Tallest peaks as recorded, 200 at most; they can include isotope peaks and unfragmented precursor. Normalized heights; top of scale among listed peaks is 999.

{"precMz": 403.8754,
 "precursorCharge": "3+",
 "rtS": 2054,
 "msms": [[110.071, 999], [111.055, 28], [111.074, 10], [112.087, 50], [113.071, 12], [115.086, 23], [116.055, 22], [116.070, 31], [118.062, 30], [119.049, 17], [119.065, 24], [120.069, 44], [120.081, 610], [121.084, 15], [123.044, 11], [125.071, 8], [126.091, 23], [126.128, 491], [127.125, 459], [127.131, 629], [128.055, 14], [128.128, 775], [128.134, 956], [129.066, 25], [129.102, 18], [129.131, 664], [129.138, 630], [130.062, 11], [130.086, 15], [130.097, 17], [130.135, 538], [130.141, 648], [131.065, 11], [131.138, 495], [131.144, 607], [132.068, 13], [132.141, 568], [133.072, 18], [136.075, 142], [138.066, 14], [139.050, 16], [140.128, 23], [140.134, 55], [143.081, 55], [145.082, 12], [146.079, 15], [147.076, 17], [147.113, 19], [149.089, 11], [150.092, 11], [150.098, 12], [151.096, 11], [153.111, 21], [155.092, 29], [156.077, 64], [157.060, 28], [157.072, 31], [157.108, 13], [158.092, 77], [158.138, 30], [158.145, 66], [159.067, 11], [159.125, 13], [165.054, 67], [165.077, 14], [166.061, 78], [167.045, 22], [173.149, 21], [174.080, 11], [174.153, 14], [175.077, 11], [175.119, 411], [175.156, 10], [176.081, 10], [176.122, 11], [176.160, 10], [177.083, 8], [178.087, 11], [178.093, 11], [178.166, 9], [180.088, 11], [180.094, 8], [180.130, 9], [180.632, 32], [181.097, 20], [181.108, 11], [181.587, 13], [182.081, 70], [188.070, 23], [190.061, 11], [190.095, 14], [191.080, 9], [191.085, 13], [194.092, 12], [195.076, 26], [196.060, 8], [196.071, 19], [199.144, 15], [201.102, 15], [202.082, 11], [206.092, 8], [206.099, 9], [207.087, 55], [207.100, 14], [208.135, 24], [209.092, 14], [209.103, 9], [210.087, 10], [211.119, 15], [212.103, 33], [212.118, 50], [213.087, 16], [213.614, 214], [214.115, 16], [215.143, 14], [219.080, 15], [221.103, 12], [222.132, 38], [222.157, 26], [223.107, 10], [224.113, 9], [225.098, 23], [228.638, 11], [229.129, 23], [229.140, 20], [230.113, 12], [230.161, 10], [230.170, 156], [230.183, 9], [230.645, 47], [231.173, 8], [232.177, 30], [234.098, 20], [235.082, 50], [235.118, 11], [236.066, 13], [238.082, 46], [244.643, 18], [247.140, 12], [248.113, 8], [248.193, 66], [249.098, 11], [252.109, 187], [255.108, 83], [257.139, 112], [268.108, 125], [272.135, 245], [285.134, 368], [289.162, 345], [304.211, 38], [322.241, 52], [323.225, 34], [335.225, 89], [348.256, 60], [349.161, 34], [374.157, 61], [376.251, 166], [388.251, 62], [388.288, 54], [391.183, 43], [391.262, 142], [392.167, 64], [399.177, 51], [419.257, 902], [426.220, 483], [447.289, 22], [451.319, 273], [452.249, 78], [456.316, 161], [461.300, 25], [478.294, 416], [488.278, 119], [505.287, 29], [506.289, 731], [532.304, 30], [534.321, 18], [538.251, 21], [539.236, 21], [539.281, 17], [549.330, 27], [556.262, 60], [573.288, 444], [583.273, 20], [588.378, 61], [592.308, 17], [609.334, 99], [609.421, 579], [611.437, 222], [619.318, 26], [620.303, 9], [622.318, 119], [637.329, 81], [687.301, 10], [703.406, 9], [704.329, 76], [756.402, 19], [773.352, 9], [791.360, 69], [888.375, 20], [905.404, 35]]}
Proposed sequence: (+304.21)-NSMFHNR, 99%
Calculated mass: 1208.6045 Da
Matched intensity: 73%
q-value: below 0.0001
Protein: Protein arginine N-methyltransferase 1 (Prmt1, Q9JIF0)
Residues: 78-84
Protein's organism: Mus musculus
Labelled peaks: 110.071 [imm(H)], 111.074 [imm(H) M+1], 112.087 [imm(R-NH3)], 120.081 [imm(F)], 121.084 [imm(F) M+1], 126.128 [reporter], 127.125 [reporter], 127.131 [reporter], 128.128 [reporter], 128.134 [reporter], 129.131 [reporter], 129.138 [reporter], 130.135 [reporter], 130.141 [reporter], 131.138 [reporter], 131.144 [reporter], 132.141 [reporter], 157.108 [y1-H2O], 158.092 [y1-NH3], 175.119 [y1], 176.122 [y1 M+1], 191.085 [internal SM-CO], 213.614 [y3^2], 214.115 [y3^2 M+1], 219.080 [internal SM], 224.113 [internal HN-CO], 252.109 [internal HN], 257.139 [internal FH-CO], 272.135 [y2-NH3], 285.134 [internal FH], 289.162 [y2], 391.262 [a1], 399.177 [internal FHN], 419.257 [b1], 426.220 [y3], 478.294 [a2], 488.278 [b2-H2O], 506.289 [b2], 556.262 [y4-NH3], 573.288 [y4], 609.334 [a3], 619.318 [b3-H2O], 620.303 [b3-NH3], 637.329 [b3], 687.301 [y5-NH3], 704.329 [y5], 773.352 [y6-H2O], 791.360 [y6]

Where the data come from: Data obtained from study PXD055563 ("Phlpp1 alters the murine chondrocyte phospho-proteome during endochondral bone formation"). The biological source of the sample is Mus musculus. Protein cleavage by trypsin. The data come from Orbitrap Fusion Lumos.